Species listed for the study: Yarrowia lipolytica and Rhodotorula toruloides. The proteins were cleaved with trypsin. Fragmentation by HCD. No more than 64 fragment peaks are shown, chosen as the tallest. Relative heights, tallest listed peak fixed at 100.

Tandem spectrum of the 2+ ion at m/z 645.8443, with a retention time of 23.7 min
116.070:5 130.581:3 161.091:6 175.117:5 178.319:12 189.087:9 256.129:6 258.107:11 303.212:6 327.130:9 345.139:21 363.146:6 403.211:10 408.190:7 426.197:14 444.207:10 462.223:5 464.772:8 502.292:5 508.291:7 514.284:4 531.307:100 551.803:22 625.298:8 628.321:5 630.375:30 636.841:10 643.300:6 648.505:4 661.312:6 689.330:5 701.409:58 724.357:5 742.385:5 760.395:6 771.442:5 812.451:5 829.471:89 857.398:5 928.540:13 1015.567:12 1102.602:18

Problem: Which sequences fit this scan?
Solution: STSSVQAVPMRK
Match probability: 99%

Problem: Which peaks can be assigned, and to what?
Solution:
mz,ion
531.307,y4
829.471,y7
701.409,y6
630.375,y5
551.803,y10 2+
345.139,b4-H2O
1102.602,y10
928.540,y8
1015.567,y9
258.107,b3-H2O
636.841,parent-H2O 2+
444.207,b5-H2O
189.087,b2
464.772,y8 2+
508.291,y9 2+
363.146,b4
661.312,b7
161.091,a2
643.300,b7-H2O
303.212,y2
812.451,y7-NH3
462.223,b5
514.284,y4-NH3

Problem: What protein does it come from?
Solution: non-specific serine/threonine protein kinase (RHTO0S_17e03400g, A0A061BEQ9, Rhodotorula toruloides), residues 132 to 143 (shared; other genes: 2).

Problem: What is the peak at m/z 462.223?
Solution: m/z 462.223 is assigned as b5, that is, the first 5 residues (STSSV), charge 1+.